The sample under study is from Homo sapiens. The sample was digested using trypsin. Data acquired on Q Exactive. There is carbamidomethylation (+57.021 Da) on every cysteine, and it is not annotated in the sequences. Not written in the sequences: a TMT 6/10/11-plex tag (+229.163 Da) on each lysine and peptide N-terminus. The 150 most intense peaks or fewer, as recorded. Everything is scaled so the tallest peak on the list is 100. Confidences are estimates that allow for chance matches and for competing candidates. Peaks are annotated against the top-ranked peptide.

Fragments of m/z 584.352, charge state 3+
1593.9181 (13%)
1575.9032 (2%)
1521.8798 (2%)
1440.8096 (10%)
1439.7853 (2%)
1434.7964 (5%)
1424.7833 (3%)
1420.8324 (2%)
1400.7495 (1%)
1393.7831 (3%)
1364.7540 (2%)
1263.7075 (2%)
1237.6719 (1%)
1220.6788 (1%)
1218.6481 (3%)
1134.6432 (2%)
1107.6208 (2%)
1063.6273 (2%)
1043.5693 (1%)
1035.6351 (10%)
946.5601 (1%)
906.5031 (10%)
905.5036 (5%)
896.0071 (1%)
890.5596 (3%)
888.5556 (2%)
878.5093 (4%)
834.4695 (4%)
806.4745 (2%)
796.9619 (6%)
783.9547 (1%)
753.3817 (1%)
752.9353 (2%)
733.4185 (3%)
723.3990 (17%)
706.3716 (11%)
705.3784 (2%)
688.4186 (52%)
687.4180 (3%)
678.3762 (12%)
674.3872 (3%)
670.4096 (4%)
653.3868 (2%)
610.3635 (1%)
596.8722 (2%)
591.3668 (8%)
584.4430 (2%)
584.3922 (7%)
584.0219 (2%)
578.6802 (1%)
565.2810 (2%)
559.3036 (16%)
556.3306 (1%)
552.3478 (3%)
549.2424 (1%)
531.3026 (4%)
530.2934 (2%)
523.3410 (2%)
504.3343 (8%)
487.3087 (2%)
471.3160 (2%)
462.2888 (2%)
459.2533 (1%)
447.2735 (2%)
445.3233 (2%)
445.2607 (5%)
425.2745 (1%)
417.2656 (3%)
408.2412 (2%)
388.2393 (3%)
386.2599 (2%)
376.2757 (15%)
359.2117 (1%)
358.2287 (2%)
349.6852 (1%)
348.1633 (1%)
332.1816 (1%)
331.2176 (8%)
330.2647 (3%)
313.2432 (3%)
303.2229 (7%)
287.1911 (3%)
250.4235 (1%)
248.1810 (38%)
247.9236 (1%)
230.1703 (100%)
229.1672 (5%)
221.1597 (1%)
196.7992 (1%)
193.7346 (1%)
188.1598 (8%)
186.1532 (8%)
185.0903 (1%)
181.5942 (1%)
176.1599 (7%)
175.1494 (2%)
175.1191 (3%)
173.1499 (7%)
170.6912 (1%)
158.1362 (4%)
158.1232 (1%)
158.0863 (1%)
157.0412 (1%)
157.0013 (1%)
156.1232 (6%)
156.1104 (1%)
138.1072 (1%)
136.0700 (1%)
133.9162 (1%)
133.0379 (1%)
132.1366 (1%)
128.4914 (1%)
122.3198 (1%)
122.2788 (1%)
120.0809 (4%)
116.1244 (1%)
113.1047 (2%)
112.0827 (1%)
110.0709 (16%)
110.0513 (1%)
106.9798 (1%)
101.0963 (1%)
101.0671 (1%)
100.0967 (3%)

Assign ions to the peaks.
120.0809 imm. F
230.1703 intact tag
303.2229 a1
331.2176 b1
376.2757 y1
388.2393 b2
417.2656 a3
445.2607 b3
487.3087 y2-NH3
504.3343 y2
523.3410 y5++
559.3036 b4
578.6802 prec-NH3+++
591.3668 y3
596.8722 y6++
670.4096 y4-H2O
678.3762 a5
688.4186 y4
706.3716 b5
1035.6351 a6
1063.6273 b6
1420.8324 y9

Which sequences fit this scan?
TGGNFKPSQK (0.99)